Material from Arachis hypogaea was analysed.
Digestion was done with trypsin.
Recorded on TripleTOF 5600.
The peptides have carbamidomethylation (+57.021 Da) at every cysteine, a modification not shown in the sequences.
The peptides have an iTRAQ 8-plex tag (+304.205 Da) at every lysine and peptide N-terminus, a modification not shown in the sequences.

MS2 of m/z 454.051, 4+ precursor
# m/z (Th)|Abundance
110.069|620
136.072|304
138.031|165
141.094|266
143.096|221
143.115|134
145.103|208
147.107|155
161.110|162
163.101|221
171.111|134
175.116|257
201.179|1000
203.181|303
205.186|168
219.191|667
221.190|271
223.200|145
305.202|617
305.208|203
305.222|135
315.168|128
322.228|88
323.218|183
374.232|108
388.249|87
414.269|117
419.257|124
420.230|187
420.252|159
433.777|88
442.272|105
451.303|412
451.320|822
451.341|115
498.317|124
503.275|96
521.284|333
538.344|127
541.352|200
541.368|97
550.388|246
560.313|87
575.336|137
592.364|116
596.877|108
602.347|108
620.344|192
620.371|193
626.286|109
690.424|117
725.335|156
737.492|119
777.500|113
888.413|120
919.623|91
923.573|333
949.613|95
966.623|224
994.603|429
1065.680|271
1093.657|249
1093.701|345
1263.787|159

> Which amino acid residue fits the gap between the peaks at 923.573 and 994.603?
It works out to 71.030, which fits alanine (A) (residue mass 71.037).

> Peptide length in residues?
9 residues.

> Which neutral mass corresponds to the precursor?
With 1.00728 as the proton mass, (m/z − 1.00728) × 4 = 1812.175 Da.

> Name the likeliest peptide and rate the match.
1) KEGAVVAVK, 99%

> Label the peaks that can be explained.
* 433.777 = b2^2
* 451.320 = y1
* 538.344 = b5-H2O^2
* 550.388 = y2
* 596.877 = b6^2
* 923.573 = b3
* 966.623 = a4
* 994.603 = b4
* 1065.680 = a5
* 1093.701 = b5
* 1263.787 = b7

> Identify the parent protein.
Cysteine proteinase (Ahy_A06g030910, A0A445CXS3), residues 147 to 155.